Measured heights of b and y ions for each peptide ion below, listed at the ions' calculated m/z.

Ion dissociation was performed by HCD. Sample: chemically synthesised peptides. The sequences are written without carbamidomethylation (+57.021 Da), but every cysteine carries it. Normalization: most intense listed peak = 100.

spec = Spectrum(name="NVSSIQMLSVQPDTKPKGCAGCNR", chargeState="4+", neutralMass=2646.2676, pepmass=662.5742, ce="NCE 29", mz_array=[175.119,214.119,301.151,487.563,510.229,530.249,574.277,592.282,624.800,629.977,673.657,682.314,716.343,730.840,754.038,760.366,794.870,812.059,844.404,887.920,922.398,944.462,960.482,1009.982,1019.451,1074.011,1248.594,1460.673], intensity_array=[10,39,6,6,13,6,6,6,19,3,10,10,13,100,10,6,26,26,26,68,6,48,3,32,23,10,3,3], ann=["y1","b2","b3","y13+++","y9++","y14+++","y10++","y16+++","y11++","y17+++","y18+++","y12++","y19+++","y13++","y20+++","b7","y14++","y22+++","y15++","y16++","y8","y17++","b9","y18++","y9","y19++","y11","y13"])

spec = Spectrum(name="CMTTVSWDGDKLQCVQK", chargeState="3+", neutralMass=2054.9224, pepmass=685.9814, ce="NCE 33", mz_array=[147.113,275.171,292.078,374.240,393.126,452.258,534.270,538.282,595.795,662.329,688.835,732.351,775.413,781.885,832.409,882.933,903.508,1075.556,1190.583,1376.663,1463.695], intensity_array=[48,34,63,17,41,4,29,22,16,28,33,100,36,60,31,65,22,45,44,9,24], ann=["y1","y2","b2","y3","b3","y7++","y4","y9++","y10++","y5","y11++","y12++","y6","y13++","y14++","y15++","y7","y9","y10","y11","y12"])

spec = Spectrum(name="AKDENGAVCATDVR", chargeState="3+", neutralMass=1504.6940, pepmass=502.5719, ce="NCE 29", mz_array=[175.119,200.139,274.187,308.140,315.166,343.659,361.169,389.214,410.703,444.209,490.262,561.299,615.273,686.310,721.330,785.379,820.398,945.409], intensity_array=[9,2,84,2,2,8,17,12,5,2,37,72,18,47,100,24,20,2], ann=["y1","b2","y2","b6++","b3","b7++","y6++","y3","y7++","b4","y4","y5","b6","b7","y6","b8","y7","b9"])

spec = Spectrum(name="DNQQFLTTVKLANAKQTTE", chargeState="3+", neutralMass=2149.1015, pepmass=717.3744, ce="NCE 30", mz_array=[148.060,230.077,249.108,358.136,478.214,486.194,552.306,606.309,633.263,652.364,677.346,702.888,759.430,791.389,832.965,862.427,896.994,961.023,975.511,1103.605], intensity_array=[100,39,44,33,17,17,28,22,17,28,17,67,72,33,94,44,50,28,28,22], ann=["y1","b2","y2","b3","y4","b4","y10++","y5","b5","y12++","y6","y13++","y14++","y7","y15++","y8","y16++","y17++","y9","y10"])